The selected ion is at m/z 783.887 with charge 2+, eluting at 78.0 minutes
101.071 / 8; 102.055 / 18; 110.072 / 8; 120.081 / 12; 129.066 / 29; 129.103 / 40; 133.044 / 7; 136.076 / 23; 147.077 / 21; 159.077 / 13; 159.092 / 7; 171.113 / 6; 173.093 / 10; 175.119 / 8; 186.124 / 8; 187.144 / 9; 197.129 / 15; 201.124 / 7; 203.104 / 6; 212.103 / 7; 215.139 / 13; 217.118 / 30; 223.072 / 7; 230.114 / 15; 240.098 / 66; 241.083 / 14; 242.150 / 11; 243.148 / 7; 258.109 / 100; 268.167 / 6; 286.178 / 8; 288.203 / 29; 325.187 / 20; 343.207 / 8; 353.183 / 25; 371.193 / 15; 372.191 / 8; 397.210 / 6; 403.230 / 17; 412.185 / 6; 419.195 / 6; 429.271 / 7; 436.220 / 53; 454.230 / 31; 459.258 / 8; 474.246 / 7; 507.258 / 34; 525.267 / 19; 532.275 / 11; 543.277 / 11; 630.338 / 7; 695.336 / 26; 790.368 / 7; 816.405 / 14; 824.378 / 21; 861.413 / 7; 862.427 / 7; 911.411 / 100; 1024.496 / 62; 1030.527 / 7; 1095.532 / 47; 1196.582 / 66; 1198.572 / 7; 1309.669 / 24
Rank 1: EQITALSEYEDRL
Assignment confidence: 0.99
Mods: none
Formula: C67H107N17O26
Intensity explained: 66%
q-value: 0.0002
From protein: Tr-type G domain-containing protein (AXG93_1040s1360, A0A176VGF7)
Location: 831-843
Precursor neutral mass: 1565.759 Da
Residues whose order the peaks leave open: E1-Q2, R12-L13
Matched peaks: 288.203: y2 +RL, 403.230: y3 +D, 532.275: y4 +E, 695.336: y5 +Y, 824.378: y6 +E, 911.411: y7 +S, 1024.496: y8 +L, 1095.532: y9 +A, 1196.582: y10 +T, 1309.669: y11 +I, 258.109: b2 +EQ, 371.193: b3 +I, 543.277: b5 +TA, 240.098: b2-H2O, 241.083: b2-NH3, 353.183: b3-H2O, 454.230: b4-H2O, 525.267: b5-H2O, 102.055: a1, 230.114: a2, 173.093: int. TA, 187.144: int. IT-CO, 197.129: int. IT-H2O, 201.124: int. LS, 215.139: int. IT, 242.150: int. QI, 268.167: int. ITA-H2O, 286.178: int. ITA, 101.071: immonium Q, 136.076: immonium Y

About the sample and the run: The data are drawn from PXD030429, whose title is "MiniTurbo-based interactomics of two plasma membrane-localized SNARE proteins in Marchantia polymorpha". organism=Marchantia polymorpha. The study sets up miniTurbo-based proximity biotin labelling in the liverwort Marchantia polymorpha, using the plasma membrane SNARE proteins MpSYP12A and MpSYP13B as baits. Streptavidin pulldowns are compared with a Myc co-immunoprecipitation approach to identify candidate interactors of each SNARE. Enzyme: trypsin. Fragmentation was carried out by HCD, with Q Exactive as the instrument.